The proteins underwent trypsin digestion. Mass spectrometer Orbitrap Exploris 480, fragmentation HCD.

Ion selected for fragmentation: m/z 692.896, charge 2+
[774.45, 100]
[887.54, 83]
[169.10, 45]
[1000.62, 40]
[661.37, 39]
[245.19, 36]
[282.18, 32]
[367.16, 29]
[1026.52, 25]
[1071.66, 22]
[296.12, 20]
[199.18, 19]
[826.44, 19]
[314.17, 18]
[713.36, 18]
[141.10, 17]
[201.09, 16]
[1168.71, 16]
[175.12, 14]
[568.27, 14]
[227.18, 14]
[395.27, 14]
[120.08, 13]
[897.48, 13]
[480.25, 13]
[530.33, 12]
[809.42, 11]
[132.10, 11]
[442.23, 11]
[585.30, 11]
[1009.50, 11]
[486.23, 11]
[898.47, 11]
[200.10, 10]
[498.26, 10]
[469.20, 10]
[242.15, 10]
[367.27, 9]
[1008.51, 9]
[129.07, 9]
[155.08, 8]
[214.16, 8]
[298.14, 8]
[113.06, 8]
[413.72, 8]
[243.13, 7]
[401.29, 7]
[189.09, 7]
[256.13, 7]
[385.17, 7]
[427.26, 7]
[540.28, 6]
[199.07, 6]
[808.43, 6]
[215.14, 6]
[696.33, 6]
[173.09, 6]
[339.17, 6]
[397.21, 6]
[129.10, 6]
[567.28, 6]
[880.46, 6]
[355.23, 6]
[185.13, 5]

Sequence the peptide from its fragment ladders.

The uncharged mass of the precursor at m/z 692.896 (2+) is 1383.777 Da.

Stepping through the y ions from the C-terminus, beginning from water plus a proton (19.018):
y1 175.12: +156.10 = R
y3 401.29: +226.17 = possibly L/I + L/I
y4 530.33: +129.04 = E
y5 661.37: +131.04 = M
y6 774.45: +113.08 = L/I
y7 887.54: +113.09 = L/I
y8 1000.62: +113.08 = L/I
y9 1071.66: +71.04 = A
y10 1168.71: +97.05 = P
How far from the last y ion to MH+? 216.07 = possibly D + T, or E + S

From the N-terminus, the b series, with one proton (1.007) as its origin:
b ion 385.17: +384.16 = an open gap
b ion 498.26: +113.09 = L/I

Together the steps give <gap 216.07>PALLLME<gap 226.17>R, with each open stretch written as its mass. L = Leu or Ile.

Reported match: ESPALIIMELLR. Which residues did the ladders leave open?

216.07 Da is ES, whose residues add up to 216.075.
226.17 Da is LL, whose residues add up to 226.168.
The whole peptide comes to 1383.780 Da, against 1383.777 measured.

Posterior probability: 99%
Matched peaks: int(PA-CO) = 141.10, int(PA) = 169.10, y1 = 175.12, int(AL) = 185.13, a2 = 189.09, b2-H2O = 199.07, int(LI-CO) = 199.18, int(EL-CO) = 215.14, int(LI) = 227.18, int(EL) = 243.13, int(SPA) = 256.13, int(PAL) = 282.18, b3-H2O = 296.12, b4-H2O = 367.16, b4 = 385.17, int(PALI) = 395.27, y3 = 401.29, b5-H2O = 480.25, b5 = 498.26, y4 = 530.33, y5 = 661.37, y6 = 774.45, y7 = 887.54, y8 = 1000.62, y9 = 1071.66, y10 = 1168.71